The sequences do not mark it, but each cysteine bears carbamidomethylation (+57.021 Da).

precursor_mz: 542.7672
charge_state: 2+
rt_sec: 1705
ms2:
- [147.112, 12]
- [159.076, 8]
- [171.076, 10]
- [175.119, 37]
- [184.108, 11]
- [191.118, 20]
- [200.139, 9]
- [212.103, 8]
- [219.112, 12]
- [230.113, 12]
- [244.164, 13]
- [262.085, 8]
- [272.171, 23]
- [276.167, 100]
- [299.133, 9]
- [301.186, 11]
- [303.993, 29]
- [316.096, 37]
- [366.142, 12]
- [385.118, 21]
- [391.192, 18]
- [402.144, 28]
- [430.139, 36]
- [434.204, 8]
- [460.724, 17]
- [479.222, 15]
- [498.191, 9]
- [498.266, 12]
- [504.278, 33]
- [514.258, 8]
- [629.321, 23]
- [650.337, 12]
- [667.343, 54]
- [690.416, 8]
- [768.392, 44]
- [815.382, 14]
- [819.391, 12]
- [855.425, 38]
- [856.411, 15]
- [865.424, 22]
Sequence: AGTSTYIDTR
Confidence: 0.99
PTMs: none
Elemental formula: C45H73N13O18
Calculated monoisotopic mass: 1083.5197 Da
Precursor error: +0.2 ppm
Explained intensity: 43%
Bonds covered: 7 of 9
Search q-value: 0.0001
Protein match: Calpain-6 (CAPN6, E1BJ18)
Neutral mass: 1083.520 Da
Order not fixed by the main ion series: A1-T3
Peak labels:
ion	m/z
y1	175.12
y2	276.17
y3	391.19
y4	504.28
y5	667.34
y6	768.39
y7	855.43
b3	230.11
b3-H2O	212.10
b4-H2O	299.13
internal GT	159.08

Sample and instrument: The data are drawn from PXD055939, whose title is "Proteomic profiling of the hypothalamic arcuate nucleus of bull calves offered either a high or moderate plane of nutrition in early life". Sample origin: Bos taurus. Conditions of this sample: material: hypothalamic arcuate nucleus. Proteins were digested with trypsin. Spectra were acquired by HCD fragmentation; the instrument was Q Exactive HF.